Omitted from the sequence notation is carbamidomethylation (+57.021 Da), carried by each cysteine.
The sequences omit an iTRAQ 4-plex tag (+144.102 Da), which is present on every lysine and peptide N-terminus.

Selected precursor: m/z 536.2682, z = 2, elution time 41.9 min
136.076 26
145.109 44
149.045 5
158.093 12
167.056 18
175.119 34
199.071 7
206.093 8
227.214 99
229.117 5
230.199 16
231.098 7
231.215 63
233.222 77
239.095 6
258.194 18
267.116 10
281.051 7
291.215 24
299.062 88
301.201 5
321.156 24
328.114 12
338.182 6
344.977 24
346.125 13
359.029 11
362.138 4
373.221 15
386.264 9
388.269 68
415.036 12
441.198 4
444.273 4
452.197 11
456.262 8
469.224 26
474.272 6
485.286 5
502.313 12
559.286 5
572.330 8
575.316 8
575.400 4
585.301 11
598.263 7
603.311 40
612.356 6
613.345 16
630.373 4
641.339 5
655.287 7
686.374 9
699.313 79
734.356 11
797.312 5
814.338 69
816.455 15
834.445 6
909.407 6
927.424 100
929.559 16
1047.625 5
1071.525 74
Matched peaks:
- 175.119: y1+
- 338.182: y2+
- 469.224: y3+
- 598.263: y4+
- 699.313: y5+
- 814.338: y6+
- 258.194: b1+
- 373.221: b2+
- 474.272: b3+
- 603.311: b4+
- 734.356: b5+
- 158.093: y1-NH3+
- 321.156: y2-NH3+
- 452.197: y3-NH3+
- 797.312: y6-NH3+
- 456.262: b3-H2O+
- 585.301: b4-H2O+
- 230.199: a1+
- 575.316: a4+
- 1071.525: precursor+
- 328.114: internal-DTE-H2O
- 346.125: internal-DTE
- 362.138: internal-TEM
- 136.076: imm Y
- 145.109: tag ion
Candidate: IDTEMYR
Estimated probability: 99%
PTMs: only the fixed ones
Chemical formula: C43[13C]3H74N11[15N]O15S
Calculated mass: 1070.5188 Da
Share of listed intensity explained: 42%
Cleavages seen: 6 of 6
Measured neutral mass: 1070.522 Da
Order not shown by the fragments: none

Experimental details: The origin of the sample is Neisseria gonorrhoeae. Sample conditions: material: cells; medium: GC agar; time: 20 h growth; extract: whole-cell lysate, tryptic peptides; itraq channels: reference strain ATCC 49226 (114) and three cephalosporin-resistant clinical isolates (115, 116, 117). Digestion protease: trypsin. The spectra were recorded on Q Exactive.